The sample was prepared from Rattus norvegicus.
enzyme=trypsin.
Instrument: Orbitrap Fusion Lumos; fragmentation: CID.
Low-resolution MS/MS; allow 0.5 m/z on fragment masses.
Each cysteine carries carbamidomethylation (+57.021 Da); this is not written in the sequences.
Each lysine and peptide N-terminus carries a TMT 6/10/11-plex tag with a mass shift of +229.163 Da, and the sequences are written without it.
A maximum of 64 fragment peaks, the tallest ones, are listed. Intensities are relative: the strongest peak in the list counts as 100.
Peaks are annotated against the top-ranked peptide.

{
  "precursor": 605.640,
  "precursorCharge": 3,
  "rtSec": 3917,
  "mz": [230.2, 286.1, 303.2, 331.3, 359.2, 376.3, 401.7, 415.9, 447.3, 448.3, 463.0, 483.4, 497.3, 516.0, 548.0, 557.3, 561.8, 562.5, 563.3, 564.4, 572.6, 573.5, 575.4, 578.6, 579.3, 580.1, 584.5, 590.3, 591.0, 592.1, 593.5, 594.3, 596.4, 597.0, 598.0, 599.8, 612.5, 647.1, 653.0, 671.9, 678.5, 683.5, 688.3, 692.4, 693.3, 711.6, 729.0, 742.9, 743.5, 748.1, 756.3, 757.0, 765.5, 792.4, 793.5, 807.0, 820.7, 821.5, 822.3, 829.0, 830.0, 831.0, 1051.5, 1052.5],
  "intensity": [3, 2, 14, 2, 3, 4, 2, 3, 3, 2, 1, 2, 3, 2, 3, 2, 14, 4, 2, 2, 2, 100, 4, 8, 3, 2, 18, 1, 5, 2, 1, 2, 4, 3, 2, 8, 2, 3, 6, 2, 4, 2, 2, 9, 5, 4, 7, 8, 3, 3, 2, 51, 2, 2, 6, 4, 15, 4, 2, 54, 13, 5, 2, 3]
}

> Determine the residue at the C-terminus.
R (arginine).

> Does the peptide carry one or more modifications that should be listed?
No modification to report.

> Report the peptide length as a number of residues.
Residue count: 10.

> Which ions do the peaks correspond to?
mz,ion
286.1,y2-NH3
303.2,y2
359.2,b1
561.8,b5^2+
612.5,b6^2+
692.4,b7^2+
729.0,y9^2+
757.0,b8^2+
820.7,b9^2+

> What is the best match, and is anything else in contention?
ENKYETCEQR
Probability: 99%

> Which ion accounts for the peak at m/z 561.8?
The peak at m/z 561.8 is the ion b5^2+, which here means the first 5 residues (ENKYE), charge 2+.

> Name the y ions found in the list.
y2 and y9.

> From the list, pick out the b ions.
b1, b5, b6, b7, b8 and b9.

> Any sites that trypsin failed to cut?
Number missed: 1, directly after K3.